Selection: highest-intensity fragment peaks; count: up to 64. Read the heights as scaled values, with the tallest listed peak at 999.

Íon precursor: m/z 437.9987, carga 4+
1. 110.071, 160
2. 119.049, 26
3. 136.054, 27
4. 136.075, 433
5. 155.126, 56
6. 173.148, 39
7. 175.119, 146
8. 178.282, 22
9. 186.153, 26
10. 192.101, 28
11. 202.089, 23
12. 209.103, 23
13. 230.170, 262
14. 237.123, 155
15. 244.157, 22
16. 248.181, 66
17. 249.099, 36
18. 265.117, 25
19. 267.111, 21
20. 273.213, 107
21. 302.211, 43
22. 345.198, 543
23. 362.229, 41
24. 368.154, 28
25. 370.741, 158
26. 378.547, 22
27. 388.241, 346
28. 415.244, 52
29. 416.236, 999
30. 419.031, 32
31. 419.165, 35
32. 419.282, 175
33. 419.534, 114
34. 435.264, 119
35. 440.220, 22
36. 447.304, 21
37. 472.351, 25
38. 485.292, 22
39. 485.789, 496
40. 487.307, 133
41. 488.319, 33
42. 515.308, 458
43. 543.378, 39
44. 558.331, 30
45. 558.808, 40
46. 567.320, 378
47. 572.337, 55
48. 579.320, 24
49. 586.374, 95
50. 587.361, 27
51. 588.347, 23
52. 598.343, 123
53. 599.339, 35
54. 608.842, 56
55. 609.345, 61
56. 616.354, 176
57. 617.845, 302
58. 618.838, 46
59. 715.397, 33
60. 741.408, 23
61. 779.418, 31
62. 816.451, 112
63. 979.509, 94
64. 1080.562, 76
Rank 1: [+229.1629]-DAVTYTEHAK[+229.1629]R
Confidence: near certain, 99%
Mods: a TMT 6/10/11-plex tag on the N-terminus and a TMT 6/10/11-plex tag on K10
Chemical formula: C71[13C]8H127N19[15N]2O23
Intensity explained: 75%
Backbone bonds with an ion: 9 of 10
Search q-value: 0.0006
Measured neutral mass: 1747.966 Da
Fragment matches: 110.071: imm. H; 136.075: imm. Y; 175.119: y1; 209.103: int(HA); 230.170: tag ion; 249.099: int(EH-H2O); 267.111: int(EH); 302.211: y3²⁺; 345.198: b1; 362.229: y4-NH3²⁺; 370.741: y4²⁺; 378.547: y7³⁺; 388.241: a2; 416.236: b2; 435.264: y5²⁺; 485.789: y6²⁺; 487.307: a3; 515.308: b3; 558.808: y7-NH3²⁺; 567.320: y7²⁺; 598.343: b4-H2O; 608.842: y8-H2O²⁺; 609.345: y8-H2O²⁺ 13C; 616.354: b4; 617.845: y8²⁺; 779.418: b5

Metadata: Species in the dataset: Homo sapiens and Rattus norvegicus. Digestion of the proteins employed Arg-C. MS instrument: Orbitrap Fusion Lumos | fragmentation: HCD.